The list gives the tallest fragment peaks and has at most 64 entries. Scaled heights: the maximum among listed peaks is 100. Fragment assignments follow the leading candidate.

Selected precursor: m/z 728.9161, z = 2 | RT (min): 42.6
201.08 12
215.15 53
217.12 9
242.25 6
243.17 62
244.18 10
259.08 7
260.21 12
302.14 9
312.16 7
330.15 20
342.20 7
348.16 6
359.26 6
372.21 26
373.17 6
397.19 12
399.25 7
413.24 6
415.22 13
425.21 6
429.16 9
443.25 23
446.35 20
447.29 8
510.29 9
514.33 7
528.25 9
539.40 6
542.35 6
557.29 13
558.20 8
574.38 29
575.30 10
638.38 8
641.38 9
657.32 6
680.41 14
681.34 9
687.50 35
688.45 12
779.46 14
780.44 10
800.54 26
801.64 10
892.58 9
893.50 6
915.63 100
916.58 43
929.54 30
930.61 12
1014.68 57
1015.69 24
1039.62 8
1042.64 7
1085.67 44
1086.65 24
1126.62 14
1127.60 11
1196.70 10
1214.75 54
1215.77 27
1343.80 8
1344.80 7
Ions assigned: [(260.21, "y2 +LK"), (359.26, "y3 +V"), (446.35, "y4 +S"), (574.38, "y5 +Q"), (687.50, "y6 +I"), (800.54, "y7 +L"), (915.63, "y8 +D"), (1014.68, "y9 +V"), (1085.67, "y10 +A"), (1214.75, "y11 +E"), (1343.80, "y12 +E"), (243.17, "b2 +LE"), (372.21, "b3 +E"), (443.25, "b4 +A"), (542.35, "b5 +V"), (657.32, "b6 +D"), (242.25, "y2-H2O"), (342.20, "y3-NH3"), (557.29, "y5-NH3"), (1196.70, "y11-H2O"), (425.21, "b4-H2O"), (215.15, "a2"), (415.22, "a4"), (514.33, "a5"), (373.17, "b3 13C"), (447.29, "y4 13C"), (575.30, "y5 13C"), (688.45, "y6 13C"), (801.64, "y7 13C"), (916.58, "y8 13C"), (1015.69, "y9 13C"), (1086.65, "y10 13C"), (1215.77, "y11 13C"), (1344.80, "y12 13C")]
Best match: LEEAVDLIQSVLK (confidence 99%)
Calculated monoisotopic mass: 1455.8185 Da
Mass error: -0.6 ppm
Intensity explained: 72%
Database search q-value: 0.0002
Residues whose order the peaks leave open: L12-K13

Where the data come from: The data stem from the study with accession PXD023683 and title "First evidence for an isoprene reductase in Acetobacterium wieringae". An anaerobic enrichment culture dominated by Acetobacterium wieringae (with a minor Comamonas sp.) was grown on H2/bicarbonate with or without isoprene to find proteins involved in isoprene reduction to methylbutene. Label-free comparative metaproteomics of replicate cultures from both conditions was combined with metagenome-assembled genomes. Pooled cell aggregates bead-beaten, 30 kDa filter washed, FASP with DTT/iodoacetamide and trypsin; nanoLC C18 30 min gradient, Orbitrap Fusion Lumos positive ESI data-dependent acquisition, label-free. Conditions of this sample: organism: enrichment culture (Acetobacterium wieringae and Comamonas sp.); material: cells; medium: H2/bicarbonate minimal medium; treatment: isoprene; time: 10 days. Peptides were produced with trypsin as the protease. Instrument: Orbitrap Fusion Lumos (fragmentation by HCD). Fragment masses are of low resolution, good to about 0.5 m/z.